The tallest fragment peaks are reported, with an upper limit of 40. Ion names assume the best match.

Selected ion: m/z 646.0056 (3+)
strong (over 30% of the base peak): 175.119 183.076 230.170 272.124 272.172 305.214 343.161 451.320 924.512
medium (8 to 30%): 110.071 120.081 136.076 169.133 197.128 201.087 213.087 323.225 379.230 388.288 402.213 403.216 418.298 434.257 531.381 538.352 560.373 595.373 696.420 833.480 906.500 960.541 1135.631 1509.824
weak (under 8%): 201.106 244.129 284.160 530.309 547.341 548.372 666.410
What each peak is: b2-H2O (183.076), b2 (201.087), a3 (244.129), b3 (272.124), internal PVS (284.160), tag ion (305.214), b4 (343.161), y1 (451.320), y2 (538.352), y3 (595.373), y4 (696.420), y6-H2O (906.500), y6 (924.512)
Proposed peptide: [+42.0106]-SAAAVDPVSATPMTGSK[+304.2071] [confident]
Chemical formula: C76[13C]7H139N19[15N]2O29S
Theoretical neutral mass: 1934.9944 Da
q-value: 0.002
Protein match: Pre-mRNA-splicing factor SLU7 (Slu7, Q8BHJ9)
Residues: 2-18
Precursor neutral mass: 1934.995 Da

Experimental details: Derived from Mus musculus. Sample conditions: material: chondrocytes; extract: total protein (unenriched); fraction: 07. Proteolysis was carried out with trypsin. Recorded on Orbitrap Fusion Lumos.